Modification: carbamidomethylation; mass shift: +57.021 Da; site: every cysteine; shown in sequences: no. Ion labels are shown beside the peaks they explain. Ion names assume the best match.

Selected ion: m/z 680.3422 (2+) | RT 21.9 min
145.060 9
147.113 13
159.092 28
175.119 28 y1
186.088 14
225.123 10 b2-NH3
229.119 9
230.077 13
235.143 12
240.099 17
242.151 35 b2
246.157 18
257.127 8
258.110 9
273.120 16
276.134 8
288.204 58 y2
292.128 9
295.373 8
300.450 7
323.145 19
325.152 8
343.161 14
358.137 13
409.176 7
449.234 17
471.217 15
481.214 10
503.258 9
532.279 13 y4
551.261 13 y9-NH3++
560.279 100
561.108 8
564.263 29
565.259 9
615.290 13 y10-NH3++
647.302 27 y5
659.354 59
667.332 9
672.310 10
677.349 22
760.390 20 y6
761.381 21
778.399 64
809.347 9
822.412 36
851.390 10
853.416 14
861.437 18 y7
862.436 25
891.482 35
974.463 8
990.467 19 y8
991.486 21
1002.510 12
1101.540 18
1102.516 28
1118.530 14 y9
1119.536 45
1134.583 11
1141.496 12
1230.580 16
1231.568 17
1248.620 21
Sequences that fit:
- IQQETIDEDIR [near certain]
Chemical formula: C56H94N16O23 | Precursor error: +1.5 ppm | Matched intensity: 21% | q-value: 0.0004 | Observed mass: 1358.670 Da

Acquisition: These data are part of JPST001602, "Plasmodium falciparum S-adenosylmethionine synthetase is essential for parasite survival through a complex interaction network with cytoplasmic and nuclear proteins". The proteins underwent trypsin digestion. The fragments were produced by HCD.